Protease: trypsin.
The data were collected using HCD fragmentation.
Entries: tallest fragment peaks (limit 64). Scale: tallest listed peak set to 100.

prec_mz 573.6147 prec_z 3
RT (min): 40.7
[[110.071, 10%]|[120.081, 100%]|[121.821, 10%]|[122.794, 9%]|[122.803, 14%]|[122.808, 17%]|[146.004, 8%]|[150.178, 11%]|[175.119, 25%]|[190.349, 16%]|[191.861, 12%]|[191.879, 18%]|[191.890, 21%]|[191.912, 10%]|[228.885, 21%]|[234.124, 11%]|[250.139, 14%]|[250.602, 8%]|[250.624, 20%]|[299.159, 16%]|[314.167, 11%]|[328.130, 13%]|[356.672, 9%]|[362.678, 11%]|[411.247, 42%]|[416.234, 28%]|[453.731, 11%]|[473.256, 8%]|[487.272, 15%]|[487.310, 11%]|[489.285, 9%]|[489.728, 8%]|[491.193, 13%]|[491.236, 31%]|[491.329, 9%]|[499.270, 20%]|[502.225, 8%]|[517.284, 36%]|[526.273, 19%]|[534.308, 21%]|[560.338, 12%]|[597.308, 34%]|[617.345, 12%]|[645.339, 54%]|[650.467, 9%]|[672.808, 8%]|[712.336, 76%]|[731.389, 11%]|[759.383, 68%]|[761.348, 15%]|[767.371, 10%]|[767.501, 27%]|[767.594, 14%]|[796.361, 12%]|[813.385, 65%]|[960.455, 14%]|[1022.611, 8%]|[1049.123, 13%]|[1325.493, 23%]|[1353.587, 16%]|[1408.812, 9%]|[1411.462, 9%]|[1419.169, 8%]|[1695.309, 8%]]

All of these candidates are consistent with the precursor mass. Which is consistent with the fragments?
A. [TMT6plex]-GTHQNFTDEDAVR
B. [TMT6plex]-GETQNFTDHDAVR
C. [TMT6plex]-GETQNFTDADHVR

Best fit: C

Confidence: firm, 99%
Fragment assignments: 110.071: imm(H), 120.081: imm(F), 175.119: y1, 299.159: y5(2+), 356.672: y6(2+), 411.247: y3, 416.234: b2, 489.285: a3, 499.270: b3-H2O, 517.284: b3, 526.273: y4, 597.308: y5, 617.345: a4, 645.339: b4, 712.336: y6, 731.389: a5, 759.383: b5, 796.361: y7-NH3, 813.385: y7, 960.455: y8